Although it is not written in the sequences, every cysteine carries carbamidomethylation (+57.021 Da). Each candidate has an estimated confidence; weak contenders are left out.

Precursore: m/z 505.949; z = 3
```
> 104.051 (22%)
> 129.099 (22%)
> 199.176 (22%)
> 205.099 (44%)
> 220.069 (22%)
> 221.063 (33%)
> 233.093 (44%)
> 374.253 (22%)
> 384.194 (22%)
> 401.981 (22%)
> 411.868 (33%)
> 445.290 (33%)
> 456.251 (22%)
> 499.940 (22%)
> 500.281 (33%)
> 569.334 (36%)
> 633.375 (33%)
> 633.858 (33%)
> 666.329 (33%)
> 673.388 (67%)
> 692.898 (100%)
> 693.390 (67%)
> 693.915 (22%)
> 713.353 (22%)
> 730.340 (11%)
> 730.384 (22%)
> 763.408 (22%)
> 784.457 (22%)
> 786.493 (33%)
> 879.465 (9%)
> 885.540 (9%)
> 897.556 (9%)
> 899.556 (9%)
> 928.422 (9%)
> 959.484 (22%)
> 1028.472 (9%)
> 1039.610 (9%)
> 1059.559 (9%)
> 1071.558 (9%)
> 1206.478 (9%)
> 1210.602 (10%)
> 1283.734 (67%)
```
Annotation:
374.253 y_3 +AKR
445.290 y_4 +A
673.388 y_6 +DI
786.493 y_7 +L
899.556 y_8 +L
1283.734 y_11 +QQQ
692.898 y_12²⁺ +T
233.093 b_2 +MT
1071.558 b_9
569.334 y_10-H2O²⁺
633.375 y_11-H2O²⁺
633.858 y_11-NH3²⁺
205.099 a_2
499.940 parent-H2O³⁺
500.281 parent-NH3³⁺
104.051 immonium M
Candidate: MTQQQLLDIAAKR
P(correct): 0.99
PTMs: none
Molecular formula: C64H114N20O20S
Calculated mass: 1514.8239 Da
Backbone bonds with an ion: 7 of 12
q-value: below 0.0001
Neutral mass: 1514.825 Da

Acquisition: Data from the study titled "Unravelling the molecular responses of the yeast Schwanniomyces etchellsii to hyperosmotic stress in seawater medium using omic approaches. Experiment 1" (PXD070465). Experimental condition: organism: Schwanniomyces etchellsii; strain: CECT 11406; material: yeast cells. The protein sample was treated with trypsin for digestion. Mass spectrometer used: TripleTOF 6600+.